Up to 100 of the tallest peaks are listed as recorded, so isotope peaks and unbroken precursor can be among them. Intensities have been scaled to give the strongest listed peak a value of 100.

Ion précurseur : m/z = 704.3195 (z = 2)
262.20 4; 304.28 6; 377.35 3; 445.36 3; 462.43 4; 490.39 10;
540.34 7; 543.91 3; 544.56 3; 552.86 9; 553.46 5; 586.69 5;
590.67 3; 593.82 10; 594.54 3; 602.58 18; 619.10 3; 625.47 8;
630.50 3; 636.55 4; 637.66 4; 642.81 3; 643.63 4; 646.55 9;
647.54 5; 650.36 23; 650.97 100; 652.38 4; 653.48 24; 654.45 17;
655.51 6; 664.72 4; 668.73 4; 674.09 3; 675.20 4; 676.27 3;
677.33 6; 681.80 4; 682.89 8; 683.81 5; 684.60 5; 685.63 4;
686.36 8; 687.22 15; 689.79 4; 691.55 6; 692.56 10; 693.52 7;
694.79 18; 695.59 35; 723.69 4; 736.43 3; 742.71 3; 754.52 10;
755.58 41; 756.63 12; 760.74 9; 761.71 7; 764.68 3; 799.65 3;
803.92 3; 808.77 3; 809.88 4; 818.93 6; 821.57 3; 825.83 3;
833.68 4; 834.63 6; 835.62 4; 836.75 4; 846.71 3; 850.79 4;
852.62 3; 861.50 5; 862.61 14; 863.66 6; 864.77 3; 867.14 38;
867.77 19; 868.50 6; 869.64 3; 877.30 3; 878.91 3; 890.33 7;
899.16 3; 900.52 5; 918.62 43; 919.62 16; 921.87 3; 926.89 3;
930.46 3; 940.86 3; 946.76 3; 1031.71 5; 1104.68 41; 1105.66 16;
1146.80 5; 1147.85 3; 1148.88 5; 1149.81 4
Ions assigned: y3 at 377.35, y4 at 540.34, y5 at 654.45, y6 at 755.58, y7 at 918.62, y8 at 1104.68, y8^2 at 552.86, y9^2 at 602.58, b3 at 304.28, b4 at 490.39, b5 at 653.48, b6 at 754.52, b7 at 868.50, b8 at 1031.71, y7-H2O at 900.52, b6-H2O at 736.43, a4 at 462.43, p-H2O^2 at 695.59, y5 isotope at 655.51, y6 isotope at 756.63, b7 isotope at 869.64, y7 isotope at 919.62, y8 isotope at 1105.66
Proposed sequence: GFVWYTNYDSR 0.99
Chemical formula: C66H86N16O19
Theoretical neutral mass: 1406.6255 Da
Precursor error: -0.8 ppm
Explained intensity: 39%
Bond coverage: 7 of 10

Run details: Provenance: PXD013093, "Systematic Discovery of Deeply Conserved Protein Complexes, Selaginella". Origin (species): Selaginella moellendorffii. Experimental condition: run type: fraction series; material: green tissue; extract: native protein extract, size exclusion chromatography; fraction: SEC fraction 20. Protease used: trypsin. Spectra were acquired on Orbitrap Fusion Lumos. Fragments were measured at unit resolution, so match them within 0.5 m/z.